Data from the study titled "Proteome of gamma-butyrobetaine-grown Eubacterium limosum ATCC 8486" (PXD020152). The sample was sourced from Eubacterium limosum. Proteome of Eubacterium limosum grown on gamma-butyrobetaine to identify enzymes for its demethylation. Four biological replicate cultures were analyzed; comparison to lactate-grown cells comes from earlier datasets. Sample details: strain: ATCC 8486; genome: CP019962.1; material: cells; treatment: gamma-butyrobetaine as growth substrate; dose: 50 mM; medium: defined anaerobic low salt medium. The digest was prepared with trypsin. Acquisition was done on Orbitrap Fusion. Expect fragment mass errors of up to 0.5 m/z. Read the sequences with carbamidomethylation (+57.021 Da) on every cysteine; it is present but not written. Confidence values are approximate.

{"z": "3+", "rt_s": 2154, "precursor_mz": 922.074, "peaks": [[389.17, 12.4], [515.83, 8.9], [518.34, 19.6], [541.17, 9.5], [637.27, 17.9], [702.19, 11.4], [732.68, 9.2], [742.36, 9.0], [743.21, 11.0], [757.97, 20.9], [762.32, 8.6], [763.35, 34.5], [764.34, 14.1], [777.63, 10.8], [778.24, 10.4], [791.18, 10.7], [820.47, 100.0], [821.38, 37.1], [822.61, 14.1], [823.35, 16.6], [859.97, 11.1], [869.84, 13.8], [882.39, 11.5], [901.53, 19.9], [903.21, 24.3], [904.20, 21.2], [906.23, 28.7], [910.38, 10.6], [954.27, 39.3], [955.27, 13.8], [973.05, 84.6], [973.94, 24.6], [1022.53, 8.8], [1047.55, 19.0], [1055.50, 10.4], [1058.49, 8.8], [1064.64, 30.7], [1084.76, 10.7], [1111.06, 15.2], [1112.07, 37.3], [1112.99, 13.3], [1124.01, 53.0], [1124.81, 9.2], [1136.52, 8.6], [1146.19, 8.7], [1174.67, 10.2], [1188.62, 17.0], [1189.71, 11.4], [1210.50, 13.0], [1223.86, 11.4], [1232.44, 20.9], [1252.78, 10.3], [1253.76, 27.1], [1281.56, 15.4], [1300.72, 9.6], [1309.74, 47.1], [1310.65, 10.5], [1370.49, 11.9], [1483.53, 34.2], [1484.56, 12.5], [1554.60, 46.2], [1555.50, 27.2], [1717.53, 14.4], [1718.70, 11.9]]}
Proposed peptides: {"SDVDGYDAMTEEGIAYQVGNMEEIK": "99%"}
Modifications: none
Formula: C116H178N28O46S2
Calculated monoisotopic mass: 2763.1891 Da
Backbone bonds with an ion: 17 of 24
Residues whose order the peaks leave open: S1-V3, D7-A8, T10-E11, E12-G13, Q17-V18, E23-I24
Marked peaks: [(389.17, "y3 or a4"), (518.34, "y4"), (637.27, "b6"), (742.36, "b14²⁺"), (763.35, "y6"), (764.34, "y6 iso1"), (791.18, "y14²⁺"), (820.47, "y7"), (821.38, "y7 iso1"), (823.35, "b8"), (901.53, "y8-H2O"), (906.23, "y16²⁺"), (954.27, "b9"), (955.27, "b9 iso1"), (973.05, "b18²⁺"), (1047.55, "y9"), (1055.50, "b10 or y19-H2O²⁺"), (1058.49, "b20²⁺"), (1064.64, "y19²⁺"), (1124.01, "b21²⁺"), (1146.19, "y20²⁺"), (1174.67, "y21²⁺"), (1188.62, "b22²⁺"), (1210.50, "y10"), (1232.44, "y22²⁺"), (1281.56, "y11 or y23²⁺"), (1300.72, "b24-H2O²⁺"), (1309.74, "b24²⁺"), (1370.49, "b13"), (1483.53, "b14"), (1484.56, "b14 iso1"), (1554.60, "b15"), (1555.50, "b15 iso1")]